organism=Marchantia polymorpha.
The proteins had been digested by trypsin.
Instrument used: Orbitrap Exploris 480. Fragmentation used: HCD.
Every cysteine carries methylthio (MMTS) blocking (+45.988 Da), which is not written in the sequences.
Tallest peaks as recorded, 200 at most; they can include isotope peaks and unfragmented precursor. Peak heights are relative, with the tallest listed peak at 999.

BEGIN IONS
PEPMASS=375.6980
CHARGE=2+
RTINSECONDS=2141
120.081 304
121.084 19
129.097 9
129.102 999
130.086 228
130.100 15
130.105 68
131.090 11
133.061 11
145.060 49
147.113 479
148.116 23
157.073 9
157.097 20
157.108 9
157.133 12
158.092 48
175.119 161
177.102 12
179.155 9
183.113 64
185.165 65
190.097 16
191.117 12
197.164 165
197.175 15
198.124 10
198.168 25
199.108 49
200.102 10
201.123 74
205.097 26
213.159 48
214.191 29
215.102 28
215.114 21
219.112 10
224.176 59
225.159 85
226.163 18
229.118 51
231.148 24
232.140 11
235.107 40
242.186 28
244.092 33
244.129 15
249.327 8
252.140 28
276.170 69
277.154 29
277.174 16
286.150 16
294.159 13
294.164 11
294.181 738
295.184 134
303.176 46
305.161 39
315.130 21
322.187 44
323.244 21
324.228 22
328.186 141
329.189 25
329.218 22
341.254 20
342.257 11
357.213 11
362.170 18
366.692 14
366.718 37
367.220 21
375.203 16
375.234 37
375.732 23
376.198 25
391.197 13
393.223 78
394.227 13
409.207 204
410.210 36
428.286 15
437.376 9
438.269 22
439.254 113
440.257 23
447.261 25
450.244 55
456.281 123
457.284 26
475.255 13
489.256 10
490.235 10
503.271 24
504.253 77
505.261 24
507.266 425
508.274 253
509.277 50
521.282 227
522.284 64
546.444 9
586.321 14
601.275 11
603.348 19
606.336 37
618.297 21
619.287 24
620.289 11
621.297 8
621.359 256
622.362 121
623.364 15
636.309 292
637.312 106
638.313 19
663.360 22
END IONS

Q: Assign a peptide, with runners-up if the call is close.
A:
1) SGVGFAGR, 99%

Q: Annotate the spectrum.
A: 175.12: y1 | 232.14: y2 | 303.18: y3 | 450.24: y4 | 507.27: y5 | 606.34: y6 | 663.36: y7 | 145.06: b2 | 244.13: b3 | 157.11: y1-H2O | 158.09: y1-NH3 | 215.11: y2-NH3 | 286.15: y3-NH3 | 490.24: y5-NH3 | 366.69: precursor-H2O^2 | 120.08: F immonium | 121.08: F immonium 13C | 508.27: y5 13C | 509.28: y5 13C2

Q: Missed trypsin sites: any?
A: There are none.

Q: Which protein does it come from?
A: Uncharacterized protein (AXG93_1550s1140, A0A176WQ12), residues 202 to 209.

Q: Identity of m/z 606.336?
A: At m/z 606.336: y6, corresponding to the last 6 residues (VGFAGR), charge 1+.